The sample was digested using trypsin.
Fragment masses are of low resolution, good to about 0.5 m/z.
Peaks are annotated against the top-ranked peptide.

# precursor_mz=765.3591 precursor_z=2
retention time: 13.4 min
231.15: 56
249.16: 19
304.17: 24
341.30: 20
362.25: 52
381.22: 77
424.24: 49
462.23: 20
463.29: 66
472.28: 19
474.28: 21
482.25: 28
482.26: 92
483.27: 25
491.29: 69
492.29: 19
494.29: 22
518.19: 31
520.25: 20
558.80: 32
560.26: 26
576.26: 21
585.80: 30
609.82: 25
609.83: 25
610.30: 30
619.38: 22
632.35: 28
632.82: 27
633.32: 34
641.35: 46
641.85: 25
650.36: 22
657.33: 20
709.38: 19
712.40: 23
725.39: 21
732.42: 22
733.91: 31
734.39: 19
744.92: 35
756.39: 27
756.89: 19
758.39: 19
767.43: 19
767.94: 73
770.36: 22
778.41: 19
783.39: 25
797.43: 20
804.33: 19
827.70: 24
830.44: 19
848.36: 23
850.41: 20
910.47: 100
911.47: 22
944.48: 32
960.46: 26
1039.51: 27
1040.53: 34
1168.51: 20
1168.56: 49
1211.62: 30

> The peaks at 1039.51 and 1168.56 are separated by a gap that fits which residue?
Gap: 129.05 | Match: glutamate (E) | Residue mass: 129.04

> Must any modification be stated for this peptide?
Reportable modification: yes; oxidation on M11.

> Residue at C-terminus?
K = lysine.

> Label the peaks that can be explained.
  231.15 b2-H2O
  249.16 b2
  362.25 b3
  381.22 y3
  463.29 a4
  482.26 y4
  483.27 y4 M+1
  491.29 b4
  492.29 b4 M+1
  520.25 y9++
  641.35 y11++
  709.38 y6
  734.39 b6
  756.39 prec-H2O++
  778.41 y7-H2O
  804.33 b7-NH3
  910.47 y8
  911.47 y8 M+1
  1039.51 y9
  1168.56 y10

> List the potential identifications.
* FTIEENSNLTM(+15.99)SK: 99%

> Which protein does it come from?
Maintenance of telomere capping protein 5 (MTC5, Q03897), residues 494 to 506.